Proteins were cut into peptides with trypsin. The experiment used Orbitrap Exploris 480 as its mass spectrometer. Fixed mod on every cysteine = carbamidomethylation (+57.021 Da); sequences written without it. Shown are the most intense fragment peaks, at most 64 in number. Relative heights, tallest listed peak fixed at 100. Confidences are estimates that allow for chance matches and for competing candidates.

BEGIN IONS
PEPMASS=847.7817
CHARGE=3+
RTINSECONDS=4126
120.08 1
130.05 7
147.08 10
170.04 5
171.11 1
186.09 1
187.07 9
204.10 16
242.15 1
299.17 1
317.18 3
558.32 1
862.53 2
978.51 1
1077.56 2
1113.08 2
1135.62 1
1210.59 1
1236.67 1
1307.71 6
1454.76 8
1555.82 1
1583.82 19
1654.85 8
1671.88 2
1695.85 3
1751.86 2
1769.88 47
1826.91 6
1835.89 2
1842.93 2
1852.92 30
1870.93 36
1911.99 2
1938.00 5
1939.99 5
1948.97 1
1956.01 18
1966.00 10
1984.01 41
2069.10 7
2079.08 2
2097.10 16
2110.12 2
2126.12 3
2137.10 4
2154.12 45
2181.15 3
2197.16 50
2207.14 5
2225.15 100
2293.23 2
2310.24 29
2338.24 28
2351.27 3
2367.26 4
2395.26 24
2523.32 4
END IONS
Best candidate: RRPIPIEGSETAFEADTIIGAIGQ, 99%
Mods: none
Elemental formula: C111H181N31O37
Theoretical neutral mass: 2540.3235 Da
Share of listed intensity explained: 92%
Cleavages seen: 14 of 23
Order taken from the database: R1-E7, G8-E10, F13-E14
Marked peaks:
immonium F: 120.08
y1-17: 130.05
y1: 147.08
internal IG: 171.11
y2-18: 186.09
y2-17: 187.07
y2: 204.10
internal IGA: 242.15
y3-18: 299.17
y3: 317.18
y6: 558.32
b7: 862.53
b20(2+): 1077.56
b21(2+): 1113.08
b10: 1135.62
b11: 1236.67
b12: 1307.71
a14: 1555.82
b14: 1583.82
b15: 1654.85
b16-18: 1751.86
b16: 1769.88
a17: 1842.93
b17-18: 1852.92
b17: 1870.93
a18: 1956.01
b18-18: 1966.00
b18: 1984.01
a19: 2069.10
b19-18: 2079.08
b19: 2097.10
a20: 2126.12
b20-17: 2137.10
b20: 2154.12
a21: 2197.16
b21-18: 2207.14
b21: 2225.15
a22: 2310.24
b22: 2338.24
a23: 2367.26
b23: 2395.26